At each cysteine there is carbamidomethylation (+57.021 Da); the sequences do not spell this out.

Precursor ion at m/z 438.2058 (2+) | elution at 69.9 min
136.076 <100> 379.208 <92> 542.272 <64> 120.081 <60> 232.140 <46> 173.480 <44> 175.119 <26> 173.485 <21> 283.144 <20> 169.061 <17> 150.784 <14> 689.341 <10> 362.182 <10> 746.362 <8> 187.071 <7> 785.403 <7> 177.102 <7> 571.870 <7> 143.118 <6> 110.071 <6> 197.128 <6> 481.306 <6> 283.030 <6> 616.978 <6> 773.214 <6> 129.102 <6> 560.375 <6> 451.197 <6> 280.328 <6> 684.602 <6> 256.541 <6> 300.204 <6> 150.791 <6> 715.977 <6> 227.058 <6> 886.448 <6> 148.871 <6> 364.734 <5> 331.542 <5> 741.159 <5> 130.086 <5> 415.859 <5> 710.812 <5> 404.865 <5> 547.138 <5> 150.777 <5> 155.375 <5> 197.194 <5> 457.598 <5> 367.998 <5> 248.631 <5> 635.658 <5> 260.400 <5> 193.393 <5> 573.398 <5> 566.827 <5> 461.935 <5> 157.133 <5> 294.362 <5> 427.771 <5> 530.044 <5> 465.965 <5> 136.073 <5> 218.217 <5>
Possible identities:
1. EGFYFGR, 0.99
Chemical formula: C42H54N10O11
Monoisotopic mass: 874.3974 Da
Precursor error: -0.3 ppm
Explained intensity: 54%
Cleavages seen: 6 of 6
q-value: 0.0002
Taxon: Chlamydomonas reinhardtii
Measured neutral mass: 874.397 Da
Marked peaks:
136.076 <100>[imm(Y)] 379.208 <92>[y3] 542.272 <64>[y4] 120.081 <60>[imm(F)] 232.140 <46>[y2] 173.480 <44>[unknown] 175.119 <26>[y1] 173.485 <21>[unknown] 283.144 <20>[unknown] 169.061 <17>[b2-H2O] 150.784 <14>[unknown] 689.341 <10>[y5] 362.182 <10>[y3-NH3] 746.362 <8>[y6] 187.071 <7>[b2] 785.403 <7>[unknown] 177.102 <7>[unknown] 571.870 <7>[unknown] 143.118 <6>[unknown] 110.071 <6>[unknown] 197.128 <6>[unknown] 481.306 <6>[unknown] 283.030 <6>[unknown] 616.978 <6>[unknown] 773.214 <6>[unknown] 129.102 <6>[unknown] 560.375 <6>[unknown] 451.197 <6>[unknown] 280.328 <6>[unknown] 684.602 <6>[unknown] 256.541 <6>[unknown] 300.204 <6>[unknown] 150.791 <6>[unknown] 715.977 <6>[unknown] 227.058 <6>[unknown] 886.448 <6>[unknown] 148.871 <6>[unknown] 364.734 <5>[unknown] 331.542 <5>[unknown] 741.159 <5>[unknown] 130.086 <5>[unknown] 415.859 <5>[unknown] 710.812 <5>[unknown] 404.865 <5>[unknown] 547.138 <5>[unknown] 150.777 <5>[unknown] 155.375 <5>[unknown] 197.194 <5>[unknown] 457.598 <5>[unknown] 367.998 <5>[unknown] 248.631 <5>[unknown] 635.658 <5>[unknown] 260.400 <5>[unknown] 193.393 <5>[unknown] 573.398 <5>[unknown] 566.827 <5>[unknown] 461.935 <5>[unknown] 157.133 <5>[unknown] 294.362 <5>[unknown] 427.771 <5>[unknown] 530.044 <5>[unknown] 465.965 <5>[unknown] 136.073 <5>[unknown] 218.217 <5>[unknown]

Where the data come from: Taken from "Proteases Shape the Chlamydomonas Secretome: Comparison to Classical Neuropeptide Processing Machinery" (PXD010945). This one is from Chlamydomonas reinhardtii. Experimental condition: material: soluble secretome of mating gametes; extract: SDS-PAGE gel slice, tryptic digest. enzyme=trypsin. Tandem mass spectra were obtained on Orbitrap Fusion by means of HCD fragmentation.